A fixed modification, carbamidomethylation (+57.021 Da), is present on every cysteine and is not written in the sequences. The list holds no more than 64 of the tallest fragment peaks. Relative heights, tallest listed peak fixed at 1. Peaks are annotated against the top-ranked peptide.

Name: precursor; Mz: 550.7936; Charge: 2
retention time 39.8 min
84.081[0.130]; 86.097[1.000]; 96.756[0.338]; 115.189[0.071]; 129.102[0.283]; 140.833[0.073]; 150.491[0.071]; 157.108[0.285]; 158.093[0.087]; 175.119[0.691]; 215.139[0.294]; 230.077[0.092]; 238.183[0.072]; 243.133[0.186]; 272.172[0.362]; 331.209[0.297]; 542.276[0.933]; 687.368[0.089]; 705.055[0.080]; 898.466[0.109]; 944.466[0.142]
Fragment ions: y1 175.119, y3 331.209, y6 687.368, y8 944.466, y1-H2O 157.108, y1-NH3 158.093, p-NH3^2 542.276, internal EI-CO 215.139, internal EI 243.133, immonium L/I 86.097
Sequence: RQEINEGVR
Confidence: 0.99
Molecular formula: C44H77N17O16; Bond coverage: 4 of 8; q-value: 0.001

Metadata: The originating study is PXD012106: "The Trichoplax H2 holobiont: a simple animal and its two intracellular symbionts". The sample was taken from Trichoplax sp. H2. Sample conditions: material: whole animals. Proteolysis: trypsin. Fragmentation: HCD; instrument: Q Exactive.